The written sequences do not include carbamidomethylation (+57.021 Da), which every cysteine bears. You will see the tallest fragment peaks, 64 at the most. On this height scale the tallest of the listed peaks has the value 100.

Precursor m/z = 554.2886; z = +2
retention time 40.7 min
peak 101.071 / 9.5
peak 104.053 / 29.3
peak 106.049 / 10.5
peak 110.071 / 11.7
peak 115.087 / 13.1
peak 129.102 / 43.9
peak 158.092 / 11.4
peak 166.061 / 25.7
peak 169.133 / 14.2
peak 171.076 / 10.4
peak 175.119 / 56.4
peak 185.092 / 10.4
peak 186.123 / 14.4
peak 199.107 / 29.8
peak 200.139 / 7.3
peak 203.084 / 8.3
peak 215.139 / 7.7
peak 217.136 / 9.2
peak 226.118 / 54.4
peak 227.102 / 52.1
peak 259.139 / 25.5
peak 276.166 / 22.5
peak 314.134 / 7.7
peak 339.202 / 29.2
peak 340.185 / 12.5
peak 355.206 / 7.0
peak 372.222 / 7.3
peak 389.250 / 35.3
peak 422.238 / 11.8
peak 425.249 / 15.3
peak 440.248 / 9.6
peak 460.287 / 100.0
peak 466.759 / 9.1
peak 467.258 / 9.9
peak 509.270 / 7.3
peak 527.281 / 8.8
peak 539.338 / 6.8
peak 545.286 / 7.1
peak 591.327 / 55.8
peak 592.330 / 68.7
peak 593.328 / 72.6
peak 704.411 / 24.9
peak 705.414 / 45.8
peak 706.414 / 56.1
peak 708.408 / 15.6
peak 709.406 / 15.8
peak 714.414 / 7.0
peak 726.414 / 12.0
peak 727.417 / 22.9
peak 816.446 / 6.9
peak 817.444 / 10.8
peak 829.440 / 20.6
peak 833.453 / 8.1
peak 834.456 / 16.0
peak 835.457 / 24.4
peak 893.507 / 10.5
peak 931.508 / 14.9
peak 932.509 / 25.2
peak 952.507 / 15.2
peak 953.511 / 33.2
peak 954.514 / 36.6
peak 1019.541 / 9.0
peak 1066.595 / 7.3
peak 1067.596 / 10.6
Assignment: [Formyl]-HIDELSLPR
Estimated confidence: 30%
Next best: another sequence or form (confidence 70%)
Fragment ions: {"y1": 175.119, "y6": 714.414, "y7": 829.440, "b1": 166.061, "y1-17": 158.092, "precursor-18(2+)": 545.286, "imm(H)": 110.071}

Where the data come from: Digest: trypsin. The measurements were made on Q Exactive HF-X.